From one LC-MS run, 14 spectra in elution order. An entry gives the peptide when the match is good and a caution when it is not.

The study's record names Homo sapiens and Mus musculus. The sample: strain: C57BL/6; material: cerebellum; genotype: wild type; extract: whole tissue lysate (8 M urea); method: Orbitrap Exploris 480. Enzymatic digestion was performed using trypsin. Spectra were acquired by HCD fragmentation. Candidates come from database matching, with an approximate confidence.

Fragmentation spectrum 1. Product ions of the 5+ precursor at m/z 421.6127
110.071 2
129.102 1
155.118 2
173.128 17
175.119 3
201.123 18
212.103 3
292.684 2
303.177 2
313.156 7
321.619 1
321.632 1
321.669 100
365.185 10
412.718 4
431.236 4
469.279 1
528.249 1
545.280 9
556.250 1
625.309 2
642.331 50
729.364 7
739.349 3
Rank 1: DISWFSPNGEKLSPNQQR as its M+1 isotope
Est. probability: 85%
Runners-up: other (15%)
Elemental formula: C92H139N27O30
Explained intensity: 88%
Cleavages seen: 6 of 17
Source protein: Neural cell adhesion molecule 1 (Ncam1, P13595)
Peaks accounted for:
y1	175.12
a2	201.12
PN internal	212.10
y2	303.18
y5-NH3²⁺	313.16
y5²⁺	321.67
y6²⁺	365.19
y7-H2O²⁺	412.72
y3	431.24
y4-NH3	528.25
y4	545.28
y5-NH3	625.31
y5	642.33
y6	729.36

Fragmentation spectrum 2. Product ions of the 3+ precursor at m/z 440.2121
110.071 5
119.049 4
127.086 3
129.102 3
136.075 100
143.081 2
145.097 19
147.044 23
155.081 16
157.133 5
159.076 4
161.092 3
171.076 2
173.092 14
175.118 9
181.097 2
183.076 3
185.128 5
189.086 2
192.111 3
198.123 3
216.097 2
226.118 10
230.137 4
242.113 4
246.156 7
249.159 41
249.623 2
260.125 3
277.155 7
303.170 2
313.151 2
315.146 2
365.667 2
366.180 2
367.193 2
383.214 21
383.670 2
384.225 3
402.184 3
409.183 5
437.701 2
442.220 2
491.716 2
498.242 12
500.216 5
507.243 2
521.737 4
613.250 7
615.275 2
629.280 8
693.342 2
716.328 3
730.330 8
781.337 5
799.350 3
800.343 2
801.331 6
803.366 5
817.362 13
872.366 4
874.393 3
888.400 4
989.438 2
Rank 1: YLAT(-h2o)ASTMDHAR
Est. probability: 80%
Runners-up: other (20%)
Peaks accounted for:
imm(H)	110.07
AT(-h2o)-CO internal	127.09
imm(Y)	136.08
AT(-h2o) internal	155.08
LA-CO internal	157.13
AS internal	159.08
ST-CO internal	161.09
ST-H2O internal	171.08
y1	175.12
LA internal	185.13
ST internal	189.09
y3²⁺	192.11
AT(-h2o)A internal	226.12
T(-h2o)AS internal	242.11
y2	246.16
a2	249.16
y4²⁺	249.62
AST internal	260.13
b2	277.16
AT(-h2o)AS internal	313.15
y5²⁺	315.15
y6²⁺	365.67
y3	383.21
y7²⁺	409.18
y4	498.24
y10²⁺	521.74
y5	629.28
y6	730.33
y7-H2O	799.35
b8-H2O	803.37
y7	817.36
y8	888.40

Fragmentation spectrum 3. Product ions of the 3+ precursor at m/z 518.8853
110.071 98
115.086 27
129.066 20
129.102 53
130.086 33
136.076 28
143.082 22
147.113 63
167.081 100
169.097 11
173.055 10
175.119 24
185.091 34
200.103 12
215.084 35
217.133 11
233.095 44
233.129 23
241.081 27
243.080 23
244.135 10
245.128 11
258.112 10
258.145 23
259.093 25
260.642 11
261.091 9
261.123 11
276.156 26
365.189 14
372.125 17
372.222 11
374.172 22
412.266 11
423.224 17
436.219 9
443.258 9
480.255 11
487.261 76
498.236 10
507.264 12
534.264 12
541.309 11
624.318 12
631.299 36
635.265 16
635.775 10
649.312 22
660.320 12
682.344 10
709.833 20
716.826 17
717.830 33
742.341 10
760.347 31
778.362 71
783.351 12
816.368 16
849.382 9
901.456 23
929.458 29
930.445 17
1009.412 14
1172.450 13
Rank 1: DGLPYC(cam)EADYHSK
Est. probability: 85%
Runners-up: other (15%)
Elemental formula: C67H95N17O24S
Mass error: -7.4 ppm
Explained intensity: 26%
Cleavages seen: 7 of 12
Peaks accounted for:
imm(H)	110.07
y1-H2O	129.10
y1-NH3	130.09
imm(Y)	136.08
y1	147.11
b2	173.06
a3	258.15
b4-H2O	365.19
y4	534.26
y10²⁺	635.27
y7	849.38
y8	1009.41
y9	1172.45

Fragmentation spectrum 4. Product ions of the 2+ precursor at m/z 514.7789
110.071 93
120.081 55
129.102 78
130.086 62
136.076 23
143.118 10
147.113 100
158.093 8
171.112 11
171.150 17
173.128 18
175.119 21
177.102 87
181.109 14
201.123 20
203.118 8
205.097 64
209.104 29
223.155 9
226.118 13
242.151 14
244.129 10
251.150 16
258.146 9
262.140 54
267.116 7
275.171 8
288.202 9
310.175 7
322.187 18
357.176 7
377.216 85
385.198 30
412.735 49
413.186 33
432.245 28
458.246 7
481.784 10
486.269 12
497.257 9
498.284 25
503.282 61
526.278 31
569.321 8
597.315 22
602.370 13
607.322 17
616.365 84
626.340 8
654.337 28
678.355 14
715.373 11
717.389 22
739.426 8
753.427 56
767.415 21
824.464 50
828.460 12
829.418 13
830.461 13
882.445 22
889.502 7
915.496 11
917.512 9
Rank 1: GFAHLAGLDK
Est. probability: 99%
Elemental formula: C47H73N13O13
Mass error: -1.8 ppm
Explained intensity: 77%
Cleavages seen: 9 of 9
Peaks accounted for:
imm(H)	110.07
imm(F)	120.08
y1-H2O	129.10
y1-NH3	130.09
GL-CO internal	143.12
y1	147.11
GL internal	171.11
a2	177.10
AH-CO internal	181.11
b2	205.10
AH internal	209.10
HL-CO internal	223.16
LAG internal	242.15
y2-H2O	244.13
HL internal	251.15
y2	262.14
AHL internal	322.19
AGLD internal	357.18
y7²⁺	377.22
y8²⁺	412.74
y4	432.25
y9²⁺	486.27
a5	498.28
y5	503.28
b5	526.28
a6	569.32
b6	597.32
y6	616.37
a7	626.34
b7	654.34
a8	739.43
y7	753.43
b8	767.42
y8	824.46
b9	882.45

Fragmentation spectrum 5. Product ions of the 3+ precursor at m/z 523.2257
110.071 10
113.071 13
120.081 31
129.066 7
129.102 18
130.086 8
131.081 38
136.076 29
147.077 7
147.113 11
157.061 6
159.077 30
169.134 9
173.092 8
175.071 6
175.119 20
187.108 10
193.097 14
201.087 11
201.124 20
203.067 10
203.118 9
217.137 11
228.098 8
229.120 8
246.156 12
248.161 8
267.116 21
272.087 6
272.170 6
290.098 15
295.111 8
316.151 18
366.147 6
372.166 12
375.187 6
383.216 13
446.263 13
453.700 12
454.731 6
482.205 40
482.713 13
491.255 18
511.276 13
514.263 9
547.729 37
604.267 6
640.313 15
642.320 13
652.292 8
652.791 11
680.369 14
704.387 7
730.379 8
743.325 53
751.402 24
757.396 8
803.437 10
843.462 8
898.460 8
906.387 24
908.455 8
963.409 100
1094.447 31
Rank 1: ASSDLMGYCEQHAR
Est. probability: 99%
Elemental formula: C63H98N20O23S2
Mass error: -0.2 ppm
Explained intensity: 60%
Cleavages seen: 11 of 13
Source protein: Guanine nucleotide-binding protein G(I)/G(S)/G(O) subunit gamma-7 (Gng7, Q61016)
Peaks accounted for:
imm(H)	110.07
a2	131.08
imm(Y)	136.08
SS-CO internal	147.08
SS-H2O internal	157.06
b2	159.08
SS internal	175.07
y1	175.12
DL-CO internal	201.12
SD internal	203.07
b3-H2O	228.10
DL internal	229.12
y2	246.16
SSD-H2O internal	272.09
SSD internal	290.10
SDL internal	316.15
y6²⁺	372.17
y3	383.22
y7²⁺	453.70
y8²⁺	482.21
y4	511.28
y9²⁺	547.73
y10²⁺	604.27
y5	640.31
y6	743.33
y7	906.39
y8	963.41
y9	1094.45

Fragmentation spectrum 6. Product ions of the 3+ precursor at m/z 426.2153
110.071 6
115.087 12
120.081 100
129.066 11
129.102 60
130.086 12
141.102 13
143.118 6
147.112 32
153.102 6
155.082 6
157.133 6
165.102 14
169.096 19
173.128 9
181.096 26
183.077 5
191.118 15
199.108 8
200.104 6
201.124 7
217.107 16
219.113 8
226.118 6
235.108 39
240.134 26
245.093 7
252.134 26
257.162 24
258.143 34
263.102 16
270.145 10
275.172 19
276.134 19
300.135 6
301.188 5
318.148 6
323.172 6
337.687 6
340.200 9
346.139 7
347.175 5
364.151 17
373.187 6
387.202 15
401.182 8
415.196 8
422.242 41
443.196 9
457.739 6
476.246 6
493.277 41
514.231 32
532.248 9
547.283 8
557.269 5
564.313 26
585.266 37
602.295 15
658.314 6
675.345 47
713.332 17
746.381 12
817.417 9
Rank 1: no reliable match

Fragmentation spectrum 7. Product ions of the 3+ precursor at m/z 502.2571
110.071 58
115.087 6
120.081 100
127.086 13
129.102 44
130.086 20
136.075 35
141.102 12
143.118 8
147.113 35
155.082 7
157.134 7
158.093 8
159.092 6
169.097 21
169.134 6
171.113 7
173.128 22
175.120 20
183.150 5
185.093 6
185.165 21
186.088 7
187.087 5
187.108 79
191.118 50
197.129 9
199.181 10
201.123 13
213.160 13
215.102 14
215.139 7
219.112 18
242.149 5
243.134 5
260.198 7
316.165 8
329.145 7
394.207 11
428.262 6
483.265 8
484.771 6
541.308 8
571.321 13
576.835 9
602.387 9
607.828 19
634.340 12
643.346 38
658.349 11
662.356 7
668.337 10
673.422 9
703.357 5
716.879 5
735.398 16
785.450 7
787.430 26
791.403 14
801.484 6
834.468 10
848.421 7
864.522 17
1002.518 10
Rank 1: APPQYREPSHPPK as its M+1 isotope
Est. probability: 80%
Runners-up: other (20%)
Peaks accounted for:
imm(H)	110.07
y1-H2O	129.10
y1-NH3	130.09
imm(Y)	136.08
a2	141.10
y1	147.11
b2	169.10
y3²⁺	171.11
b4	394.21
y6	662.36
y11²⁺	668.34
y12²⁺	716.88
y7	791.40

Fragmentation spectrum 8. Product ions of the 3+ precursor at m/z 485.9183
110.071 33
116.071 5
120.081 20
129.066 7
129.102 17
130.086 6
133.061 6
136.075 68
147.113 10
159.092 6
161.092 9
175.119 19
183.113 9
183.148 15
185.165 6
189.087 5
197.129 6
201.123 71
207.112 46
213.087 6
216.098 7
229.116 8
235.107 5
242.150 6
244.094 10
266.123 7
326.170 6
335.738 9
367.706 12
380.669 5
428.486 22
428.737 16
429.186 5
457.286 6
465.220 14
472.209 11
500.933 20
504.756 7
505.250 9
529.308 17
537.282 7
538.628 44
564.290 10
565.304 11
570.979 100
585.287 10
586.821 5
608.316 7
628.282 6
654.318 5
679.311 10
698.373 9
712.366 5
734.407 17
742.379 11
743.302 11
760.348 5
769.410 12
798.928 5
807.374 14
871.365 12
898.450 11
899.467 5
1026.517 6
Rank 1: TSQLQEALLHCGR
Est. probability: 95%
Elemental formula: C60H102N20O20S
Mass error: +2.1 ppm
Explained intensity: 16%
Cleavages seen: 8 of 12
Source protein: Dystonin (Dst, Q91ZU6)
Peaks accounted for:
imm(H)	110.07
a2	161.09
y1	175.12
b2	189.09
y4	472.21
y9-H2O²⁺	504.76
y9-NH3²⁺	505.25
y5	585.29
y6	698.37
y7	769.41
y8	898.45
y9	1026.52

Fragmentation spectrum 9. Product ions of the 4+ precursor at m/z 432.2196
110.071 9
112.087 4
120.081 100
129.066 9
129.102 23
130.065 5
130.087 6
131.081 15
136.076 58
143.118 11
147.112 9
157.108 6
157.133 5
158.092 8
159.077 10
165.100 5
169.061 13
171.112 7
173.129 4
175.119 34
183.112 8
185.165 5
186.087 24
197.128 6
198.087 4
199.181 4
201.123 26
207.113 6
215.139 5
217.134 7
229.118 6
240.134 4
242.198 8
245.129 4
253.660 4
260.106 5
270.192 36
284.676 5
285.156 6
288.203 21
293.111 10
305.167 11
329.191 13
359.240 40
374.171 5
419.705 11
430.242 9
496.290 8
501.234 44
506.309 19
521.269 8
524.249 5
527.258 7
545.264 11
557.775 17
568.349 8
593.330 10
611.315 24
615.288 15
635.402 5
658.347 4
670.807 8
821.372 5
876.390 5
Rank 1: GQMQKPFEDASFALR as its M+1 isotope
Est. probability: 90%
Elemental formula: C76H117N21O23S
Explained intensity: 38%
Cleavages seen: 5 of 14
Peaks accounted for:
imm(R-NH3)	112.09
imm(F)	120.08
y1-H2O	157.11
a2	158.09
b2-NH3	169.06
y1	175.12
b2	186.09
y4²⁺	253.66
y2-H2O	270.19
y2	288.20
y3	359.24
PFE internal	374.17
y4	506.31

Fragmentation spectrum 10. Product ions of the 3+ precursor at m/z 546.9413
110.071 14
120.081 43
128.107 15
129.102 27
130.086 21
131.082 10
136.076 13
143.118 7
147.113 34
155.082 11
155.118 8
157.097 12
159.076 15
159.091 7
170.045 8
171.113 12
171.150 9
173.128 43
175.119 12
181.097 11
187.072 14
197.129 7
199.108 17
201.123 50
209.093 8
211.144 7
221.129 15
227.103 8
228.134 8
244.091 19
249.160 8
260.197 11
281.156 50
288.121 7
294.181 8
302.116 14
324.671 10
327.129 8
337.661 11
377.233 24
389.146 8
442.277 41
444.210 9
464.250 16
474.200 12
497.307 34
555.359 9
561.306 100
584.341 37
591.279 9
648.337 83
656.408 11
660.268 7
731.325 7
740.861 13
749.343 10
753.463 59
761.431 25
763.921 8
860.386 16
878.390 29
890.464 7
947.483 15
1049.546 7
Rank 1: VTN(deam)GAFTGEISPGM(ox)IK
Est. probability: 70%
Runners-up: VTN(deam)GAFTGEISP(ox)GMIK (20%)
The fragments leave the site open.
Peaks accounted for for the first candidate:
imm(F)	120.08
y1-H2O	129.10
y1-NH3	130.09
TG-CO internal	131.08
y1	147.11
PG internal	155.08
TG internal	159.08
a2	173.13
GE internal	187.07
b2	201.12
N(deam)GA internal	244.09
y2	260.20
y5²⁺	281.16
TGE internal	288.12
PGM(ox) internal	302.12
y6²⁺	324.67
SPGM(ox) internal	389.15
b5	444.21
y4	464.25
y5-CH4SO	497.31
y5	561.31
y6-CH4SO	584.34
b6	591.28
y6	648.34
b8-H2O	731.33
b8	749.34
y7	761.43
b9-H2O	860.39
b9	878.39
y8	890.46
y9	947.48

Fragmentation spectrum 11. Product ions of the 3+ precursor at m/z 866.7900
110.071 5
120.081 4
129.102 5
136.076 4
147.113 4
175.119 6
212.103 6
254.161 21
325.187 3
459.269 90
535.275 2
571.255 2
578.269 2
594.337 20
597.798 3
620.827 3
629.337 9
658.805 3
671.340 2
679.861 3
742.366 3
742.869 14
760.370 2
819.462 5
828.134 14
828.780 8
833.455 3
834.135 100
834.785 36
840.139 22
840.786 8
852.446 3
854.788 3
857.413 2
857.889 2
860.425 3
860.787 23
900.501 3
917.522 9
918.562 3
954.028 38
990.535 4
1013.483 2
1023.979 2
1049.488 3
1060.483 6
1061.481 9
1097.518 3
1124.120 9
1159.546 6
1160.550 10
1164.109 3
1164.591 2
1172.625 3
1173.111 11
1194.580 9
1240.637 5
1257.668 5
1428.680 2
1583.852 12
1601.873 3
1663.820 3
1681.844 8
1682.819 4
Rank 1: RPGTLS(ph)PQPLLTPQDPAALSFRR
Est. probability: 80%
Runners-up: RPGT(ph)LSPQPLLTPQDPAALSFRR (10%)
The fragments leave the site open.
Source protein: Purkinje cell protein 2 (Pcp2, P12660)
Peaks accounted for for the first candidate:
imm(F)	120.08
y1	175.12
b2	254.16
y8²⁺	459.27
b6-H3PO4	594.34
b11²⁺	620.83
y11²⁺	629.34
y12²⁺	679.86
precursor-H3PO4³⁺	834.14
precursor-H2O³⁺	860.79
y8-NH3	900.50
y8	917.52
y17²⁺	954.03
y21-H3PO4²⁺	1124.12
y21-NH3²⁺	1164.59
y21²⁺	1173.11
b11	1240.64
y11	1257.67
b15-H3PO4	1583.85
b15-H2O	1663.82
b15	1681.84

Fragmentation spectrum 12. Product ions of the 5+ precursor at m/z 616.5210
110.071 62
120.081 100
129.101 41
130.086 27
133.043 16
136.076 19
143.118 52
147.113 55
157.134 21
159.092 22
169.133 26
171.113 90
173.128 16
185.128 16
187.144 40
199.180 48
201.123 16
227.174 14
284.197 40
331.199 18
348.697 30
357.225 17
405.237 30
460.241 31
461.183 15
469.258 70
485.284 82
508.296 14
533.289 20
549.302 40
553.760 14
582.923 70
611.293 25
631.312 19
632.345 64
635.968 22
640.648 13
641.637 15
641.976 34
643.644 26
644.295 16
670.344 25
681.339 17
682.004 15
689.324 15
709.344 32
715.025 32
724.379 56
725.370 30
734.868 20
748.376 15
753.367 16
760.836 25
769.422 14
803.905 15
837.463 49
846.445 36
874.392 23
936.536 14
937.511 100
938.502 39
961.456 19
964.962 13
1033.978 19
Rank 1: LLSHC(cam)LLVTLAS(fo)HHPADFTPAVHASLDK
Est. probability: 35%
Runners-up: other (65%)
Peaks accounted for:
imm(H)	110.07
imm(F)	120.08
y1-H2O	129.10
y1-NH3	130.09
imm(C(cam))	133.04
y1	147.11
a2	199.18
b2	227.17
y9²⁺	469.26
y5	533.29
b5	611.29
y18³⁺	643.64
y6	670.34
y19³⁺	681.34
y20³⁺	715.03
b6	724.38
y14²⁺	734.87
y7	769.42
b7	837.46
b8	936.54
y9	937.51
y18²⁺	964.96

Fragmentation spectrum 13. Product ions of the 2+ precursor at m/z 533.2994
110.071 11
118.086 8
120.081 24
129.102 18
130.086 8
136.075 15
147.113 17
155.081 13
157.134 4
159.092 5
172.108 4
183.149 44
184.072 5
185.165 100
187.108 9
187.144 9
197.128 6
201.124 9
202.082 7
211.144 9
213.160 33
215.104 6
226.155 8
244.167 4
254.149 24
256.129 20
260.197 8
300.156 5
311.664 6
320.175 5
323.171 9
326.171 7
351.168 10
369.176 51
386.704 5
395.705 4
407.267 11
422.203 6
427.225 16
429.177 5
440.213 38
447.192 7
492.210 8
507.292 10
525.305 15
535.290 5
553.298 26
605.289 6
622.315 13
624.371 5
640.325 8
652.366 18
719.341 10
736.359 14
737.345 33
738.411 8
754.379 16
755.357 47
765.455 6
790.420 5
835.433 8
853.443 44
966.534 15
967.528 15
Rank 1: VLPGVDALS(-h2o)NV
Est. probability: 90%
Elemental formula: C48H80N12O15
Mass error: -2.2 ppm
Explained intensity: 41%
Cleavages seen: 5 of 10
Source protein: Phosphoglycerate kinase 1 (Pgk1, P09411)
Peaks accounted for:
y1	118.09
a2	185.17
b2	213.16
y2-NH3	215.10
PGV internal	254.15
DAL internal	300.16
PGVD internal	369.18
PGVDA internal	440.21
PGVDAL internal	553.30
a7	624.37
b7	652.37
b8	765.46
y9-H2O	835.43
y9	853.44
y10	966.53

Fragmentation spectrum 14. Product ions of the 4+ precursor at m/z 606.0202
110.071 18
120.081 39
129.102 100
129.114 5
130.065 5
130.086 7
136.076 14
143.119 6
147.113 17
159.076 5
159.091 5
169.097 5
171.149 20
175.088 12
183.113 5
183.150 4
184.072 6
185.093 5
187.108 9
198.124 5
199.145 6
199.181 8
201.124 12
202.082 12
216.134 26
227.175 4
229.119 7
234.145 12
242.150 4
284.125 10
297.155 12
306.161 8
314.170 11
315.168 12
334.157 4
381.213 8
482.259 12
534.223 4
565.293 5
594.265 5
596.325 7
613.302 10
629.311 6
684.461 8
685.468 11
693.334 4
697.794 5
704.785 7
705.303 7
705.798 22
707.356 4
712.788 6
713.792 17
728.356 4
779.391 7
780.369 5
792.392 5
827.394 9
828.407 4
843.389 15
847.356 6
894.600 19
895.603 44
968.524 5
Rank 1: FWAHEHW(ox)GLDDPADVM(ox)TFSK
Est. probability: 15%
Runners-up: FWAH(ox)EHWGLDDPADVM(ox)TFSK (5%); FWAHEH(ox)WGLDDPADVM(ox)TFSK (5%); other (75%)
The fragments leave the site open.
Peaks accounted for for the first candidate:
imm(H)	110.07
imm(F)	120.08
y1-H2O	129.10
y1-NH3	130.09
y1	147.11
imm(W)	159.09
y2-H2O	216.13
y2	234.15
DPA internal	284.13
a2	306.16
b2	334.16
y3	381.21
y4	482.26
b8²⁺	534.22
b11²⁺	705.80
y6	728.36
y7-CH4SO	779.39
y7	843.39
b14²⁺	847.36